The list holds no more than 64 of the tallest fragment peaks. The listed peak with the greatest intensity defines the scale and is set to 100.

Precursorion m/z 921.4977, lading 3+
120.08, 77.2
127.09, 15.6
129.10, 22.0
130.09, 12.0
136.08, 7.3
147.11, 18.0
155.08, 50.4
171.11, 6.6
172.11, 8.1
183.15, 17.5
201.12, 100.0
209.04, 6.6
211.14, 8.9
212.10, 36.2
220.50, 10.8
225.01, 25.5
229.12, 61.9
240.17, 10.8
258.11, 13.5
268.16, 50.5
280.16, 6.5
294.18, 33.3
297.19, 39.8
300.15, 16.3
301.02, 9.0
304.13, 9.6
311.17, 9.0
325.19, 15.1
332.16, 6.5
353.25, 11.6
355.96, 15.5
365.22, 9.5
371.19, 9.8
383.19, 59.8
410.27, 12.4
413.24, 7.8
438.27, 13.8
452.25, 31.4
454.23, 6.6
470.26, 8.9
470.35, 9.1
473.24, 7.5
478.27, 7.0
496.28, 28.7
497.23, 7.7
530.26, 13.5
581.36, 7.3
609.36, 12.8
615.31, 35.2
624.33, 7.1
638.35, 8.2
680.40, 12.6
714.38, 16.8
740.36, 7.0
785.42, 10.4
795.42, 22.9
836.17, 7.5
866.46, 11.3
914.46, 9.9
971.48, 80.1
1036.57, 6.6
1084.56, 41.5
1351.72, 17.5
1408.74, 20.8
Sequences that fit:
  DIFPLGDILADALGPGLLGEAVYSAFK: fairly high, 90%
Mods: none; Formula: C130H200N28O38; Bonds covered: 14 of 26; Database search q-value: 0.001; Taxon: Kuenenia stuttgartiensis; Observed mass: 2761.471 Da
Peak identities:
- 120.08: F immonium
- 127.09: internal GP-CO
- 129.10: y1-H2O
- 130.09: y1-NH3
- 136.08: Y immonium
- 147.11: y1
- 155.08: internal GP
- 171.11: internal LG
- 183.15: internal PL-CO
- 201.12: a2
- 211.14: internal PL
- 212.10: internal GPG
- 229.12: b2
- 258.11: internal ADA
- 268.16: internal PLG
- 294.18: y2
- 300.15: internal LAD
- 325.19: internal LGPG
- 365.22: y3
- 371.19: internal LADA
- 383.19: internal PLGD
- 413.24: internal DILA
- 438.27: internal PGLLG
- 452.25: y4
- 473.24: b4
- 496.28: internal PLGDI
- 609.36: internal PLGDIL
- 615.31: y5
- 714.38: y6
- 740.36: b7-H2O
- 785.42: y7
- 914.46: y8
- 971.48: y9
- 1084.56: y10
- 1351.72: y13
- 1408.74: y14

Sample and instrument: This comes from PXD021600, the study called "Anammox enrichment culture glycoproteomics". The study covers Candidatus Kuenenia stuttgartensis and Candidatus Brocadia sapporoensis. Experimental condition: material: enrichment culture biomass. The sample was digested using trypsin. Instrument: Q Exactive, HCD.